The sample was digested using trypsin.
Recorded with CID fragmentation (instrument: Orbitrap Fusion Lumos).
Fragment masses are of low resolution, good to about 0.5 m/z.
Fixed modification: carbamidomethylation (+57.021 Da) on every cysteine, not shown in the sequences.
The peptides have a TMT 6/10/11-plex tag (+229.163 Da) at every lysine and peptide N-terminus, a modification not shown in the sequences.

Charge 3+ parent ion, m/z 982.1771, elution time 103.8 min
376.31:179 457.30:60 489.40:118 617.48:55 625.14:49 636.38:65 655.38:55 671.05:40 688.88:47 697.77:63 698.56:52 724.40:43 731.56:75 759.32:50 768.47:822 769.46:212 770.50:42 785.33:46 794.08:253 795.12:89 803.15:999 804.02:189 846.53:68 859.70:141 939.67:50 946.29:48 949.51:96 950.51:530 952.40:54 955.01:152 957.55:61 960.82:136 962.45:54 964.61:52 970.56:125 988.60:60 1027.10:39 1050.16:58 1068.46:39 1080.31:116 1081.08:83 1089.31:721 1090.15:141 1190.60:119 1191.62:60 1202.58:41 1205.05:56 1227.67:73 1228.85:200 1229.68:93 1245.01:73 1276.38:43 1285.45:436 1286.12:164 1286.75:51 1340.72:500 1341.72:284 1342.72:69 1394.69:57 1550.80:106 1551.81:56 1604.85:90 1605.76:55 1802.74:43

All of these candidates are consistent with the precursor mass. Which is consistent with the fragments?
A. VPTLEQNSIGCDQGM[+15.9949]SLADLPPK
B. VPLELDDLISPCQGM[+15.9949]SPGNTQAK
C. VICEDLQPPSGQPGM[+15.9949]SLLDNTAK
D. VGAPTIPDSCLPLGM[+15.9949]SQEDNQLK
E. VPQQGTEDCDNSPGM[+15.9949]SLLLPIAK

Selected: D, VGAPTIPDSCLPLGM[+15.9949]SQEDNQLK.

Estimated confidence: 0.99
Matched peaks:
* 376.31 = y1
* 489.40 = y2
* 617.48 = y3
* 731.56 = y4
* 846.53 = y5
* 1190.60 = y8
* 1394.69 = y10
* 697.77 = y10++
* 1604.85 = y12
* 803.15 = y12++
* 859.70 = y13++
* 939.67 = y14++
* 1089.31 = y17++
* 457.30 = b3
* 655.38 = b5
* 768.47 = b6
* 1227.67 = b10
* 1340.72 = b11
* 671.05 = b11++
* 1550.80 = b13
* 1050.16 = b18++
* 1228.85 = b21++
* 1285.45 = b22++
* 957.55 = y6-H2O
* 794.08 = y12-H2O++
* 1080.31 = y17-H2O++
* 1276.38 = b22-H2O++
* 769.46 = b6 iso1
* 1191.62 = y8 iso1
* 1341.72 = b11 iso1
* 1551.81 = b13 iso1
* 1605.76 = y12 iso1